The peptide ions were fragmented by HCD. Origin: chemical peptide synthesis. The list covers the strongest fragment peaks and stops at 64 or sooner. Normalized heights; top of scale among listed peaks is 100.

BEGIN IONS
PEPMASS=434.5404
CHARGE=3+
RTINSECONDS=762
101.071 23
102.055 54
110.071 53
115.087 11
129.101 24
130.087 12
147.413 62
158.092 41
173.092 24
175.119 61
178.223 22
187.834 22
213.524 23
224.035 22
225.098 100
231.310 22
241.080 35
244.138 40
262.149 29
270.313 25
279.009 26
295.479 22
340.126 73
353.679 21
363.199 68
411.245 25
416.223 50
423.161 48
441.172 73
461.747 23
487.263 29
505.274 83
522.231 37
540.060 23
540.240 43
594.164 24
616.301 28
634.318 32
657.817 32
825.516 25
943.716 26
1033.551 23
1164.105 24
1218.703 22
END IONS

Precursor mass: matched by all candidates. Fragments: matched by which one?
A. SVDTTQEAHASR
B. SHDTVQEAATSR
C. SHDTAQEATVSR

Result: B, SHDTVQEAATSR.

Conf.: 0.99
Fragment ions: 101.071 -> imm(Q), 102.055 -> imm(E), 110.071 -> imm(H), 158.092 -> y1-17, 173.092 -> AT internal, 175.119 -> y1, 225.098 -> b2, 244.138 -> y2-18, 262.149 -> y2, 340.126 -> b3, 363.199 -> y3, 416.223 -> y4-18, 423.161 -> b4-18, 441.172 -> b4, 487.263 -> y5-18, 505.274 -> y5, 522.231 -> b5-18, 540.240 -> b5, 616.301 -> y6-18, 634.318 -> y6